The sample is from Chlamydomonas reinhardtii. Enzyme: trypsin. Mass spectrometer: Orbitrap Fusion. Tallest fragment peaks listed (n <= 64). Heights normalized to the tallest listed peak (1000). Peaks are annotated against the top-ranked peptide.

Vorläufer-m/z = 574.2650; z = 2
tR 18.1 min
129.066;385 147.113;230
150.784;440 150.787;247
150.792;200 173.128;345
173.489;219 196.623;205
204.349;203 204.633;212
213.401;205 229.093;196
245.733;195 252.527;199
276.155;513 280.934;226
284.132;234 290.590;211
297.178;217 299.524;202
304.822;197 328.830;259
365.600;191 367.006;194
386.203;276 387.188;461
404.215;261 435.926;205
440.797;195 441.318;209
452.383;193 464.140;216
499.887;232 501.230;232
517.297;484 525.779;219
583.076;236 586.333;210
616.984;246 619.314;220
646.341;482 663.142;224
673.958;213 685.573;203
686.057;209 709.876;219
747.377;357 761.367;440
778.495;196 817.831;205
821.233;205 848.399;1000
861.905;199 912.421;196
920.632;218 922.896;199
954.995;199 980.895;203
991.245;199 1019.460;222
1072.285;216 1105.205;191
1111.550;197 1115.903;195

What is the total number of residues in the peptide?
11 residues long.

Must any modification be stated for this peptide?
None.

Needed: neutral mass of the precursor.
First m/z − 1.00728, then × 2: 1146.515 Da.

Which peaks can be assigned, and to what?
ion	m/z
y1	147.113
y2	276.155
y3	404.215
y4	517.297
y5	646.341
y6	761.367
y7	848.399
y9	1019.460
b2	129.066
y3-H2O	386.203
y3-NH3	387.188
y9-H2O 2+	501.230
int GGN	229.093

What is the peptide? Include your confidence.
AGGNSDELQEK [secure, 99%]

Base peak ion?
mz=848.399; ion=y7; description=the last 7 residues (SDELQEK), charge 1+

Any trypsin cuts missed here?
The peptide contains none.

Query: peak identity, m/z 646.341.
You are looking at y5 at m/z 646.341, which corresponds to the last 5 residues (ELQEK), charge 1+.

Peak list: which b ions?
b2.